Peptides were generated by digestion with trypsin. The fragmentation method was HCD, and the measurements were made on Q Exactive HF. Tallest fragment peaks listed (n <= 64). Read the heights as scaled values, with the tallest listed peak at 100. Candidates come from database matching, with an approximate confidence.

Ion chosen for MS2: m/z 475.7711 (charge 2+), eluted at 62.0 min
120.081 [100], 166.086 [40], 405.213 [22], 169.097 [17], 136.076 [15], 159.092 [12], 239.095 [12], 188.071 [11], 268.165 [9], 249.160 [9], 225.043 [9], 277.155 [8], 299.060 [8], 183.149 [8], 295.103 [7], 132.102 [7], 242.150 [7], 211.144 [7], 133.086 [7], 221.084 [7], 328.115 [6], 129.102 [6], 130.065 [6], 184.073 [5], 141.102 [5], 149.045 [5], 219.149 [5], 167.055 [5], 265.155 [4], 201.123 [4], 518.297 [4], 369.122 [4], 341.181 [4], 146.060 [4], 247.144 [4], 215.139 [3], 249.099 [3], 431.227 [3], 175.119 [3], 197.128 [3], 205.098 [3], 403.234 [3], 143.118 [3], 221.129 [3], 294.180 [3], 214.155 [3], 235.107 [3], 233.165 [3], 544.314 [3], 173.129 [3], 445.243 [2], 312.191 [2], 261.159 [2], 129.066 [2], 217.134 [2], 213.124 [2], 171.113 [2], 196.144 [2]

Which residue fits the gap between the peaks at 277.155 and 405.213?
The spacing comes out at 128.058. That corresponds to glutamine (Q), residue mass 128.059.

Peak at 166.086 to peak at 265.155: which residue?
Taking the difference yields 99.069, in agreement with valine (V), residue mass 99.068.

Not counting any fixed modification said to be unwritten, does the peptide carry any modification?
None.

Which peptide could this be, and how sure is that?
YLQIPAVF
Confidence: 95%

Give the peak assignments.
166.09  y1
265.16  y2
277.16  b2
405.21  b3
518.30  b4
247.14  y2-H2O
249.16  a2
141.10  internal PA-CO
143.12  internal AV-CO
169.10  internal PA
171.11  internal AV
183.15  internal IP-CO
211.14  internal IP
214.16  internal LQ-CO
242.15  internal LQ
268.17  internal PAV
120.08  imm. F
136.08  imm. Y

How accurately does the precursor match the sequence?
m/z (calc) = 475.7709; error = +0.4 ppm.

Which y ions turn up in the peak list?
y1 and y2.